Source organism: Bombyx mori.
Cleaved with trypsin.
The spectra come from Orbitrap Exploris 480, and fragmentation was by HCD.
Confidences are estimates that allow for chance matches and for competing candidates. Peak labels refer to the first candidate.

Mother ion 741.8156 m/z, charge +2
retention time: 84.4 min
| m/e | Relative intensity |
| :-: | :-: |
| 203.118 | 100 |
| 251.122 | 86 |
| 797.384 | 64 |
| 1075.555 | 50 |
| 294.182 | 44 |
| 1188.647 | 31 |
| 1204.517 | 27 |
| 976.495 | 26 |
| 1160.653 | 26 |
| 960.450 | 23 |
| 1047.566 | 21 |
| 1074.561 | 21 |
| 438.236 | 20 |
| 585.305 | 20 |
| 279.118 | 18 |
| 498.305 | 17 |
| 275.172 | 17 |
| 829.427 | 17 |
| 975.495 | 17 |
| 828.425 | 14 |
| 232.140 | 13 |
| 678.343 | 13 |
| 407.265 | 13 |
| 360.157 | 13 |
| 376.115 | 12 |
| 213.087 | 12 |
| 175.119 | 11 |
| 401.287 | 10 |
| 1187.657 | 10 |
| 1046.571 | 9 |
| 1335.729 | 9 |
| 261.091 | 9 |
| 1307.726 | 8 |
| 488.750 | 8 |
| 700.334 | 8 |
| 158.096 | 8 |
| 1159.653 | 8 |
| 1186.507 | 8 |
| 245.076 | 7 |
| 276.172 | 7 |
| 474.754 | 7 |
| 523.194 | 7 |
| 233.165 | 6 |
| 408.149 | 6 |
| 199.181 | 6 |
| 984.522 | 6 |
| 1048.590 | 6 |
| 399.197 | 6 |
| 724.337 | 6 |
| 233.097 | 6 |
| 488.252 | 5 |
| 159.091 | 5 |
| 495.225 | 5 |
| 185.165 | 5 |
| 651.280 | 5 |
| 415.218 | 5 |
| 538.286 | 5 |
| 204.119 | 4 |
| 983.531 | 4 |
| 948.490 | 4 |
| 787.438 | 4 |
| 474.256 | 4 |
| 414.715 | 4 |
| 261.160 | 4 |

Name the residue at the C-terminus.
Lysine, symbol K.

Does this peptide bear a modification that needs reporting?
No, nothing to report.

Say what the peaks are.
251.122 (a2+), 275.172 (y3+), 279.118 (b2+), 360.157 (int. PDF), 399.197 (y7++), 438.236 (y4+), 523.194 (b4+), 585.305 (y5+), 651.280 (int. PDFYGA), 700.334 (y6+), 797.384 (y7+), 960.450 (y8+), 1186.507 (y10-H2O+), 1204.517 (y10+)

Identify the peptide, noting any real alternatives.
FMEDYPDFYGAK 0.99

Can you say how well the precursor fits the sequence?
Theoretical m/z 741.8159; mass error -0.5 ppm.

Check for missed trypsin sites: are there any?
None present.

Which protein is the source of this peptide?
Adenosine deaminase (A0A8R2R078), residues 263 to 274.

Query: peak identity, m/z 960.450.
For m/z 960.450, the assignment is y8+: the last 8 residues (YPDFYGAK), charge 1+.